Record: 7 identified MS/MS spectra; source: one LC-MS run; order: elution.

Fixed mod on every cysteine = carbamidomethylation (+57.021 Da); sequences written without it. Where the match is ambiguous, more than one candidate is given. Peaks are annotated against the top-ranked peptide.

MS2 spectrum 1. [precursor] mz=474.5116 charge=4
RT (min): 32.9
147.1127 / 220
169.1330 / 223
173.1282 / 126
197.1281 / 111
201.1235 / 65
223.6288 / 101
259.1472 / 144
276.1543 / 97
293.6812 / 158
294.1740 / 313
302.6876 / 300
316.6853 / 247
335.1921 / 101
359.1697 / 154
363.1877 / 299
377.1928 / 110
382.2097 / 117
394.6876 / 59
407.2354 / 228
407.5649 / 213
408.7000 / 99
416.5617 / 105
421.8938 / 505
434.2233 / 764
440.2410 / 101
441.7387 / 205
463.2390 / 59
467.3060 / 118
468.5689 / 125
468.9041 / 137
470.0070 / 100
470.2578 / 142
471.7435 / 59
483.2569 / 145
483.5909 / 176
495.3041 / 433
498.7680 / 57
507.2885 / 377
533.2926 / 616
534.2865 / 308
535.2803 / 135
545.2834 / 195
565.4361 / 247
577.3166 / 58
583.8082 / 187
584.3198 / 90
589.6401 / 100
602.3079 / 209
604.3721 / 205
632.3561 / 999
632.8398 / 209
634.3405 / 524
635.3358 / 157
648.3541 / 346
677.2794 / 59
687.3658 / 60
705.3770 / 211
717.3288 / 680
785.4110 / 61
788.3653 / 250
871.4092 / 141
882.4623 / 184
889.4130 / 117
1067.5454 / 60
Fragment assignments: y1 147.1127 | y3 335.1921 | y5 577.3166 | y6 648.3541 | y7 785.4110 | y8 882.4623 | y8++ 441.7387 | y10 1067.5454 | y11++ 583.8082 | y12+++ 421.8938 | b4 495.3041 | b5 632.3561 | b5++ 316.6853 | b9++ 507.2885 | b11+++ 416.5617 | b12+++ 440.2410 | b13+++ 483.2569 | a4 467.3060 | p-H2O++++ 470.0070 | p-NH3++++ 470.2578 | internal-PVAN 382.2097 | b13+++ isotope 483.5909
Call: QRPLHPVANPHAEISTK (prob. 99%)
Chemical formula: C83H135N27O24
Error: -0.0 ppm
Cleavages seen: 11 of 16
Neutral mass: 1894.017 Da
Order not shown by the fragments: Q1-L4, A8-N9, S15-T16

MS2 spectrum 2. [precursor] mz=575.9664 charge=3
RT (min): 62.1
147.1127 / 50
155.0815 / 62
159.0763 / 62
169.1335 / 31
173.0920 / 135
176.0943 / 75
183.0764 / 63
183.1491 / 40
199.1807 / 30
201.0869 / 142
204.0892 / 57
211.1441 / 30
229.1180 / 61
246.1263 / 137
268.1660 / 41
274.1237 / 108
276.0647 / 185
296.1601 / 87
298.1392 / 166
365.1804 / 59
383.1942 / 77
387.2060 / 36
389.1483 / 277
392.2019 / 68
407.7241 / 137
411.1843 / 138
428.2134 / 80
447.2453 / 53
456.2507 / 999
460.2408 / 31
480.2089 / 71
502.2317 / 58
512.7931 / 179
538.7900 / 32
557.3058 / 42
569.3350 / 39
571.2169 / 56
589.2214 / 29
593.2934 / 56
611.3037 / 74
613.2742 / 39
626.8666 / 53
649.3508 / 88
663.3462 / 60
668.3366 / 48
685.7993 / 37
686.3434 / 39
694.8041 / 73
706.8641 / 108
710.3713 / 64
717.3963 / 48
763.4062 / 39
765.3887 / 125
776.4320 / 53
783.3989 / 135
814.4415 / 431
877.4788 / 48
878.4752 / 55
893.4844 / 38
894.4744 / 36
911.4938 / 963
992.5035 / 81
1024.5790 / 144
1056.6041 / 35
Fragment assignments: y1 147.1127 | y4 460.2408 | y7 814.4415 | y7++ 407.7241 | y8 911.4938 | y8++ 456.2507 | y9 1024.5790 | y9++ 512.7931 | y10++ 569.3350 | y11++ 649.3508 | y12++ 706.8641 | y13++ 763.4062 | b2 201.0869 | y8-H2O 893.4844 | y8-NH3 894.4744 | y8-H2O++ 447.2453 | b2-H2O 183.0764 | b3-H2O 296.1601 | b4-H2O 411.1843 | b5-H2O 571.2169 | a2 173.0920 | internal-LP-CO 183.1491 | internal-LP 211.1441 | internal-LD 229.1180 | internal-CI-CO 246.1263 | internal-CI 274.1237 | internal-DC 276.0647 | internal-CIL 387.2060 | internal-LDC 389.1483 | internal-LDCI 502.2317 | internal-PTRPTD 668.3366
Call: EALDCILPPTRPTDK (prob. 99%)
Chemical formula: C74H124N20O25S
Error: +0.4 ppm
Cleavages seen: 9 of 14
Neutral mass: 1724.877 Da
Order not shown by the fragments: E1-A2, P9-R11, P12-D14

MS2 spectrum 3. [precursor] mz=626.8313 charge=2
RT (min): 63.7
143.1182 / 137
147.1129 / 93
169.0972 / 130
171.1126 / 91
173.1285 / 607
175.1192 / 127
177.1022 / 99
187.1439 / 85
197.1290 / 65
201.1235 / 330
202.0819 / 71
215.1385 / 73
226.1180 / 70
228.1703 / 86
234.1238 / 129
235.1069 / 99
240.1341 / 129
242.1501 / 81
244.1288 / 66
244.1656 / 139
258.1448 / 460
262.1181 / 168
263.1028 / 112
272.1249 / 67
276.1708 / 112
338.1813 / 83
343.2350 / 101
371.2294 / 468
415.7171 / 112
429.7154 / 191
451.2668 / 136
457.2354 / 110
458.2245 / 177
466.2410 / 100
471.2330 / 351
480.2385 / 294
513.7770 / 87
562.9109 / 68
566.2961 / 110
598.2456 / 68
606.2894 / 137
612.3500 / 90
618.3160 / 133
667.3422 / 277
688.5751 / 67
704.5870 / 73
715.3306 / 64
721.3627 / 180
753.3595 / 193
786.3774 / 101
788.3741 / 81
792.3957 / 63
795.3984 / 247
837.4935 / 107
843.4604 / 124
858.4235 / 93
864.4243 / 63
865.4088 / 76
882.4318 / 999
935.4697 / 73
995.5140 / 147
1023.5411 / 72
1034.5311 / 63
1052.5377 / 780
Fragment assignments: y1 175.1192 | y2 338.1813 | y3 451.2668 | y4 566.2961 | y5 667.3422 | y6 795.3984 | y7 882.4318 | y8 995.5140 | y9 1052.5377 | b2 201.1235 | b3 258.1448 | b4 371.2294 | y7-H2O 864.4243 | y7-NH3 865.4088 | y9-H2O 1034.5311 | b3-H2O 240.1341 | a2 173.1285 | a4 343.2350 | p-NH3++ 618.3160 | internal-LG-CO 143.1182 | internal-LG 171.1126 | internal-QTDI 458.2245
Call: SLGLSQTDIYR (prob. 99%)
Chemical formula: C54H89N15O19
Error: +1.7 ppm
Cleavages seen: 9 of 10
Neutral mass: 1251.648 Da
Order not shown by the fragments: S1-L2

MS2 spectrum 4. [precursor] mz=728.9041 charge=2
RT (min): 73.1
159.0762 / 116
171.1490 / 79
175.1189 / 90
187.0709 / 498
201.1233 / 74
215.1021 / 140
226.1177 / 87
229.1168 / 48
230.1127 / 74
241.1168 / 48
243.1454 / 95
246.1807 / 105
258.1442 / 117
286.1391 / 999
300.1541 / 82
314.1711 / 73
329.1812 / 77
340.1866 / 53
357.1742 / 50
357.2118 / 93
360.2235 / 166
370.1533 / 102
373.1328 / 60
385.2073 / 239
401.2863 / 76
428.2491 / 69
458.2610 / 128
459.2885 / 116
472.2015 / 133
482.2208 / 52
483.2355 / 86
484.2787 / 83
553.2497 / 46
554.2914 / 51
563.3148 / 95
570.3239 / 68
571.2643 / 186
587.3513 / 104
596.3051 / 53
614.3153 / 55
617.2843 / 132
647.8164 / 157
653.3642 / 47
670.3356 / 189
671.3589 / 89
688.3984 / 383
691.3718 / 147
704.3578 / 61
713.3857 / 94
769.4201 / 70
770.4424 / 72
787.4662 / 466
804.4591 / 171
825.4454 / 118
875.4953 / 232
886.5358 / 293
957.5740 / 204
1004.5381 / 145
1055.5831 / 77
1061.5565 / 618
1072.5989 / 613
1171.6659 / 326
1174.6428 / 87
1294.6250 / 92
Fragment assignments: y2 246.1807 | y3 360.2235 | y4 459.2885 | y5 587.3513 | y6 688.3984 | y7 787.4662 | y8 886.5358 | y9 957.5740 | y10 1072.5989 | y11 1171.6659 | b2 187.0709 | b3 286.1391 | b4 385.2073 | b7 670.3356 | y5-NH3 570.3239 | y7-NH3 770.4424 | b5-H2O 482.2208 | a2 159.0762 | a3 258.1442 | a4 357.2118 | internal-VT 201.1233 | internal-VD 215.1021 | internal-EV 229.1168 | internal-TQ 230.1127 | internal-NK 243.1454 | internal-VVD 314.1711 | internal-VTQ 329.1812 | internal-VVTQ 428.2491
Call: GEVVDAVVTQVNKV (prob. 99%)
Chemical formula: C63H109N17O22
Error: +0.2 ppm
Cleavages seen: 11 of 13
Neutral mass: 1455.794 Da
Order not shown by the fragments: G1-E2, K13-V14

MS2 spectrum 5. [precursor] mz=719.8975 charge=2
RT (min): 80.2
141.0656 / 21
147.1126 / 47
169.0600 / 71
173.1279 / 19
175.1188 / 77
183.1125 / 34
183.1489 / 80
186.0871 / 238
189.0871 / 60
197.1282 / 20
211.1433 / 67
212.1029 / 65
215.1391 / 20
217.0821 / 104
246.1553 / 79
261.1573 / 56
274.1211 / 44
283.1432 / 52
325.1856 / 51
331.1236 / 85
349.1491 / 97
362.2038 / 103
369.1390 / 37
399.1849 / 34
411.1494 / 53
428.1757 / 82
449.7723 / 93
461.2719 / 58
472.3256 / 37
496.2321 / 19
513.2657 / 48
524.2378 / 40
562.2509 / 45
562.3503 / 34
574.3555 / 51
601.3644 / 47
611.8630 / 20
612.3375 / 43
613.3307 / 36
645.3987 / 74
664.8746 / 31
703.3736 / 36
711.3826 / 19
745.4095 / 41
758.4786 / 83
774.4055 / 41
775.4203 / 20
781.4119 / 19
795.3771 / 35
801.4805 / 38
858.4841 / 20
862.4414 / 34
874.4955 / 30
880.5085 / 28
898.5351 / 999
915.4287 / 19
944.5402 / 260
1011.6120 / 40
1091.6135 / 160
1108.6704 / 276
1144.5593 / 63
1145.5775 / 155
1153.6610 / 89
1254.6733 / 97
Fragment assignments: y1 175.1188 | y4 472.3256 | y5 601.3644 | y7 801.4805 | y8 898.5351 | y8++ 449.7723 | y9 1011.6120 | y10 1108.6704 | y11++ 611.8630 | b2 217.0821 | b3 331.1236 | b4 428.1757 | b4-NH3 411.1494 | b5-NH3 524.2378 | a2 189.0871 | p-NH3++ 711.3826 | internal-PL-CO 183.1489 | internal-PL 211.1433 | internal-NP 212.1029 | internal-NPL 325.1856
Call: SENPLPTVEIAIR (prob. 99%)
Chemical formula: C63H107N17O21
Error: -1.6 ppm
Cleavages seen: 8 of 12
Neutral mass: 1437.780 Da
Order not shown by the fragments: S1-E2, T7-V8, I10-I12

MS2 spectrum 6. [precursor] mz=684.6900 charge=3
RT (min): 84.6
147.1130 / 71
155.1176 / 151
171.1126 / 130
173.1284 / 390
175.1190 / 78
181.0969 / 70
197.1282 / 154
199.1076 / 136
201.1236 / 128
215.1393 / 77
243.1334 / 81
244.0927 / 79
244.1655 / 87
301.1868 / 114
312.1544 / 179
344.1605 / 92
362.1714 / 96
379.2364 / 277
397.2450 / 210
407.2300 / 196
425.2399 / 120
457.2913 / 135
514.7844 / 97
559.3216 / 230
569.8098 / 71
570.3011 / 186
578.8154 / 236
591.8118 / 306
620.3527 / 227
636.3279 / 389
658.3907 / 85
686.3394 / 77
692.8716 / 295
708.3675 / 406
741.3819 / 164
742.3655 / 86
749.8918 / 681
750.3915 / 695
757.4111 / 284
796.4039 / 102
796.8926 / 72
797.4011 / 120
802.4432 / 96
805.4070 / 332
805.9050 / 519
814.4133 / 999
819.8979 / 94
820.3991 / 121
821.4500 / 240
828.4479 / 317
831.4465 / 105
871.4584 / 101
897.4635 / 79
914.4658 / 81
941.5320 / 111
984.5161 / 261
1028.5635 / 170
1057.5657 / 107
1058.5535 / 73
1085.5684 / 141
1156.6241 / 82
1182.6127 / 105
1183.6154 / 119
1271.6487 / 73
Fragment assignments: y1 147.1130 | y2 244.1655 | y4 457.2913 | y5 620.3527 | y6 757.4111 | y7 828.4479 | y8 941.5320 | y9 1028.5635 | y9++ 514.7844 | y10 1156.6241 | y10++ 578.8154 | y11 1271.6487 | y11++ 636.3279 | y12++ 692.8716 | y13++ 749.8918 | y14++ 814.4133 | y16++ 914.4658 | b3 312.1544 | b4 425.2399 | y10-H2O++ 569.8098 | y10-NH3++ 570.3011 | y13-NH3++ 741.3819 | y14-H2O++ 805.4070 | y14-NH3++ 805.9050 | b4-H2O 407.2300 | a2 197.1282 | a4 397.2450 | internal-LS-CO 173.1284 | internal-LS 201.1236 | internal-IE-CO 215.1393 | internal-IE 243.1334 | internal-EN 244.0927 | y13++ isotope 750.3915
Call: [Gln->pyro-Glu]-QLSIENLDQSLAHYGRPK (prob. 99%)
Chemical formula: C90H142N26O29
Error: +2.2 ppm
Cleavages seen: 15 of 17
Neutral mass: 2051.048 Da
Order not shown by the fragments: Q1-L2, G15-R16

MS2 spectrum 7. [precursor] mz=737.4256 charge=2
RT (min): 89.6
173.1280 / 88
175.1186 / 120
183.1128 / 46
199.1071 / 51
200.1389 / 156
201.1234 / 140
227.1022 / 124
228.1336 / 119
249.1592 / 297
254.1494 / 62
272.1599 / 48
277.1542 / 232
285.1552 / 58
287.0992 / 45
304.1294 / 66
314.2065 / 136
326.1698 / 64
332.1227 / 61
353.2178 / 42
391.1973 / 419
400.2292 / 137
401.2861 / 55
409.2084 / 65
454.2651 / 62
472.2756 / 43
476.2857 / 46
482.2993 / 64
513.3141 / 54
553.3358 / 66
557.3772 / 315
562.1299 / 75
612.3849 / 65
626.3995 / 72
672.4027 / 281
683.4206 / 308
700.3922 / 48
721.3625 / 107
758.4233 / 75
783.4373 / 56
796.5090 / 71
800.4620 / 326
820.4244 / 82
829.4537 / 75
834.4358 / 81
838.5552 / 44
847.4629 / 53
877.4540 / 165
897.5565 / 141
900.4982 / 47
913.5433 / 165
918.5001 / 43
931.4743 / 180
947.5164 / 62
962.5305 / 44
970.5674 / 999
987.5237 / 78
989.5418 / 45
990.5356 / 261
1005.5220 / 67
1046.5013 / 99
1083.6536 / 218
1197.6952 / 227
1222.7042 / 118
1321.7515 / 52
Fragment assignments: y1 175.1186 | y3 401.2861 | y5 557.3772 | y6 672.4027 | y7 800.4620 | y8 913.5433 | y9 970.5674 | y10 1083.6536 | y11 1197.6952 | b2 277.1542 | b3 391.1973 | y7-NH3 783.4373 | a2 249.1592 | internal-LN-CO 200.1389 | internal-LN 228.1336 | internal-NIG 285.1552
Call: YLNIGLQN[Deamidated]GVLLR (prob. 99%)
Chemical formula: C67H112N18O19
Error: +1.0 ppm
Cleavages seen: 9 of 12
Neutral mass: 1472.837 Da
Order not shown by the fragments: Y1-L2, G9-V10

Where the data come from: Sampled organism(s): Homo sapiens. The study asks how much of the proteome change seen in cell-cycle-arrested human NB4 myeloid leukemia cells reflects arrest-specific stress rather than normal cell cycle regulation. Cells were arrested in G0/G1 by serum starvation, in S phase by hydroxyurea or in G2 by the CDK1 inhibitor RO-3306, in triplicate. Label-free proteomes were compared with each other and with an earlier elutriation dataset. Recorded for this sample: strain: NB4; material: cells; medium: RPMI-1640; method: label-free nanoLC-MS/MS, Q Exactive, Top10 HCD. The spectra were recorded with HCD fragmentation.